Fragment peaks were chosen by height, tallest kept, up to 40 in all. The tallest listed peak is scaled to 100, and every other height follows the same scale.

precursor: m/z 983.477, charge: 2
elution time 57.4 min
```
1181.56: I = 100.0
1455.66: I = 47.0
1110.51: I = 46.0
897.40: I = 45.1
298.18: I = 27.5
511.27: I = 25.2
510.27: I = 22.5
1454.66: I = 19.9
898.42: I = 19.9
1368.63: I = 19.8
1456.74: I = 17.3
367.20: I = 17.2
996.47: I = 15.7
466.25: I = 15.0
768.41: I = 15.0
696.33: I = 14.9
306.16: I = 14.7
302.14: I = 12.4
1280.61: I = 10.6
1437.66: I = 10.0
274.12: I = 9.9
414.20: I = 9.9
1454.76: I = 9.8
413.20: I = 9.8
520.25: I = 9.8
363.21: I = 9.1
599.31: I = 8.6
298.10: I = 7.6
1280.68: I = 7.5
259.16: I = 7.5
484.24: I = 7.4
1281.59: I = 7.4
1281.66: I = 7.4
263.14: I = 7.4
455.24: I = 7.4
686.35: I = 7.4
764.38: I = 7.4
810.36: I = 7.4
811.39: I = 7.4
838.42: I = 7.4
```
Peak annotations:
- 413.20: internal SDPI
- 510.27: y4
- 599.31: b6
- 686.35: b7
- 696.33: y6
- 810.36: y7
- 838.42: b9-H2O
- 897.40: y8
- 996.47: y9
- 1110.51: y10
- 1181.56: y11
- 1280.61: y12
- 1437.66: y14-NH3
- 1454.66: y14
Matches:
1) VSDPISSVANVSNADFSTR, 99%
Explained intensity: 48%; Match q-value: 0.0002; From protein: Stomatin (EPB72)-like 3b (stoml3b, A0A8C7RZX2); Protein positions: 129-147; Observed mass: 1964.939 Da; Residues the ladder does not order: V1-I5, A14-D15, F16-R19

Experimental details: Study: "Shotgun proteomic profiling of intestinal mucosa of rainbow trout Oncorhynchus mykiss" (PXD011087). The sample was sourced from Oncorhynchus mykiss. enzyme=trypsin. Acquisition instrument: TripleTOF 5600.